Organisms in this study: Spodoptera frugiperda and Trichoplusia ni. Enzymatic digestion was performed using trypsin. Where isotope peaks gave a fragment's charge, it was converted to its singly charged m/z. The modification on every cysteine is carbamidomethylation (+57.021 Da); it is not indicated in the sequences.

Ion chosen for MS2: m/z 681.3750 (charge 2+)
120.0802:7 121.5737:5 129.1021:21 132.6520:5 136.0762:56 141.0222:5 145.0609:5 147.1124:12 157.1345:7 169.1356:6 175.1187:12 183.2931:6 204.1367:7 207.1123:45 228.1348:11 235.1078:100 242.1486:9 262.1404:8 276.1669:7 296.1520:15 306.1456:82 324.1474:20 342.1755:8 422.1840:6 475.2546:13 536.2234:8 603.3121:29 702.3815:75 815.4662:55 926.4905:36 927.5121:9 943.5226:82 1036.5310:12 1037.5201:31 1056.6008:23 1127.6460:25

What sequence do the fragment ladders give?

The precursor at m/z 681.3750 with charge 2+ has a neutral mass of 1360.735 Da.

y series, reading in from the C-terminus, initial value water plus a proton (19.018):
y1 147.1124: +128.0946 = K
y2 262.1404: +115.0280 = D
y4 475.2546: +213.1142 = maybe G + R, or N + V; order not shown
y5 603.3121: +128.0575 = Q
y6 702.3815: +99.0694 = V
y7 815.4662: +113.0847 = L/I
y8 943.5226: +128.0564 = Q
y9 1056.6008: +113.0782 = L/I
y10 1127.6460: +71.0452 = A
Remainder from the last y ion to MH+: 234.10 = maybe A + Y, or F + S, or H + P; order not shown

b series | from N-terminus | start H+ (1.007):
b2 235.1078: +234.1005 = maybe A + Y, or F + S, or H + P; order not shown
b3 306.1456: +71.0378 = A

These singly charged ions give only part of the sequence: [234.1005]ALQLVQ[213.1142]DK. Mass does not tell L from I, so L stands for either.

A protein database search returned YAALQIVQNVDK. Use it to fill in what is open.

The gap of 234.1005 is YA, calculated 234.100.
The gap of 213.1142 is NV, calculated 213.111.
Calculated mass 1360.735 Da; observed 1360.735 Da.

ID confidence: confident
Annotated peaks: 129.10 y(1)-H2O | 136.08 imm(Y) | 147.11 y(1) | 207.11 a(2) | 228.13 int(VQ) | 235.11 b(2) | 242.15 int(LQ) | 262.14 y(2) | 306.15 b(3) | 342.18 int(VQN) | 475.25 y(4) | 603.31 y(5) | 702.38 y(6) | 815.47 y(7) | 926.49 y(8)-NH3 | 943.52 y(8) | 1056.60 y(9) | 1127.65 y(10)